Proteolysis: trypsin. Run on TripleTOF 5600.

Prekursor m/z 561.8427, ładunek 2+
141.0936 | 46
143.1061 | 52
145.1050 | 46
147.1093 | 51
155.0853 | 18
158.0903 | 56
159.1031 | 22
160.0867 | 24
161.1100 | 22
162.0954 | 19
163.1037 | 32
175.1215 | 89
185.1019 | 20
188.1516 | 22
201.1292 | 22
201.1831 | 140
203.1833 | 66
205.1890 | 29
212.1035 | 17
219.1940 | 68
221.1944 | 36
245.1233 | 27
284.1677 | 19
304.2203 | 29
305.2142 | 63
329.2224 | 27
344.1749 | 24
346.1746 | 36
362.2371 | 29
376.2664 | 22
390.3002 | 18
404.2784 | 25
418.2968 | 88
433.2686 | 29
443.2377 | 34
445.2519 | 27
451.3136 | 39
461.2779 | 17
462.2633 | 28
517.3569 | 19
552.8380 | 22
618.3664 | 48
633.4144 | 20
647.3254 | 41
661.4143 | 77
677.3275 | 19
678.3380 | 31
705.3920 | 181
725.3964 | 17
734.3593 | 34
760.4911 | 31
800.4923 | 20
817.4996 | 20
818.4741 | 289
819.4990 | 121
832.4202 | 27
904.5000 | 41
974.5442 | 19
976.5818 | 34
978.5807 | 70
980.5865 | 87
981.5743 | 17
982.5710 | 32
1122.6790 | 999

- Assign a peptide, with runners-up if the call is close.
  1. [+304.2054]-LSGVVTSR	98%

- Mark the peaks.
  175.12	y(1) +R
462.26	y(4) +VTS
618.37	y(6) +GV
705.39	y(7) +S
418.30	b(1) +[+304.2054]-L
661.41	b(4) +SGV
760.49	b(5) +V
158.09	y(1)-NH3
245.12	y(2)-NH3
346.17	y(3)-NH3
390.30	a(1)
552.84	precursor-H2O^2
1122.68	precursor
305.21	whole tag

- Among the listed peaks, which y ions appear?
  y1, y4, y6 and y7.